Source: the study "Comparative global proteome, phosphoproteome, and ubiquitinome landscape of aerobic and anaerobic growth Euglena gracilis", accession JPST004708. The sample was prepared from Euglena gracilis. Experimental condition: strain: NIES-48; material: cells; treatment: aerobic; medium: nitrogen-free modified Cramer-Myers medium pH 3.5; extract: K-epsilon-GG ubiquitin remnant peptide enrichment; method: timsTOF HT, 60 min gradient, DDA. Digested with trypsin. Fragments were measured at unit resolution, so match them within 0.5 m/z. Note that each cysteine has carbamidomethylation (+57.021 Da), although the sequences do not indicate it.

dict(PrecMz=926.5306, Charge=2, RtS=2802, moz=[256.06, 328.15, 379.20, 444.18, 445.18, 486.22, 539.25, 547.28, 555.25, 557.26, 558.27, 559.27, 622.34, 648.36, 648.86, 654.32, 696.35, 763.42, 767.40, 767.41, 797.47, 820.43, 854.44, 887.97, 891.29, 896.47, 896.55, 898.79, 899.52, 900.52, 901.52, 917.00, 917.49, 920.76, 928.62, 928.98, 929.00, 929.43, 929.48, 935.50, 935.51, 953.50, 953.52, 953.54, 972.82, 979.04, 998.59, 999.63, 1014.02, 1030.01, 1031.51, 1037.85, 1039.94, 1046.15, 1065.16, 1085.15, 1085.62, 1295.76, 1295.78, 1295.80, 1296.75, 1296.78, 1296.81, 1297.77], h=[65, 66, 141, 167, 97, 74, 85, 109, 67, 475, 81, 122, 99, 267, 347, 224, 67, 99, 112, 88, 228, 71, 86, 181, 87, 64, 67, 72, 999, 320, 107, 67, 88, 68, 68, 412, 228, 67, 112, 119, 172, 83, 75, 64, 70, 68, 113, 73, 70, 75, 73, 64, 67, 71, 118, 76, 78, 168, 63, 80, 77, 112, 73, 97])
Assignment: VIDTGAPLSVPVGVTTLGR
Certainty: confident
Chemical formula: C82H142N22O26; Share of listed intensity explained: 46%; Bonds covered: 9 of 18; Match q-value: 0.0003; Measured neutral mass: 1851.047 Da
Explained peaks: 486.22 = b5, 539.25 = b6-18, 547.28 = y5, 557.26 = b6, 558.27 = b6+i, 648.86 = y13(2+), 654.32 = b7, 763.42 = y16(2+), 767.40 = b8, 820.43 = y17(2+), 854.44 = b9, 899.52 = y9, 900.52 = y9+i, 917.49 = p-18(2+), 935.51 = b10-18, 953.50 = b10, 998.59 = y10, 999.63 = y10+i, 1085.62 = y11, 1295.76 = y13